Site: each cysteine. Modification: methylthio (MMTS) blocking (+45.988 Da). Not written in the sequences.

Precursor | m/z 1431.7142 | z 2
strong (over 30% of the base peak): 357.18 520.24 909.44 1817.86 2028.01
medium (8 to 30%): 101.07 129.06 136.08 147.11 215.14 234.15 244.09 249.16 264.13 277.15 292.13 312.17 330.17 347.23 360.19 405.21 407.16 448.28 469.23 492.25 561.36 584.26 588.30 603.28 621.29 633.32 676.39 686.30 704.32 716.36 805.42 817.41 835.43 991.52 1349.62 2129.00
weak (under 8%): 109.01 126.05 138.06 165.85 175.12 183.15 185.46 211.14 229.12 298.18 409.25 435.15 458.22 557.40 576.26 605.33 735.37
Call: LDQYLTTPLPEEIDQDSVEDITISK
ID confidence: high
Molecular formula: C125H200N28O48; Theoretical neutral mass: 2861.4070 Da; Share of listed intensity explained: 78%; Observed mass: 2861.414 Da
Labelled peaks: 147.11 = y1, 234.15 = y2, 347.23 = y3, 448.28 = y4, 561.36 = y5, 676.39 = y6, 805.42 = y7, 991.52 = y9, 1349.62 = y12, 1817.86 = y16, 909.44 = y16^2+, 2028.01 = y18, 229.12 = b2, 357.18 = b3, 520.24 = b4, 633.32 = b5, 835.43 = b7, 716.36 = b6-18, 817.41 = b7-18, 492.25 = a4, 183.15 = internal PL-28, 211.14 = internal PL, 215.14 = internal LT, 244.09 = internal DQ, 249.16 = internal YL-28, 264.13 = internal QY-28, 277.15 = internal YL, 292.13 = internal QY, 330.17 = internal DIT, 405.21 = internal QYL, 407.16 = internal DQY, 469.23 = internal LPEE, 584.26 = internal PEEID, 101.07 = Imm-Q, 136.08 = Imm-Y

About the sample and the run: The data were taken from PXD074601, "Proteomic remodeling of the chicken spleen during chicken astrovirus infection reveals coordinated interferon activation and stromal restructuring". The sample originates from Gallus gallus. Experimental condition: strain: specific-pathogen-free White Leghorn; material: spleen; time: 4 days post-infection. The peptides come from proteins digested with trypsin. Instrument for these spectra: Q Exactive.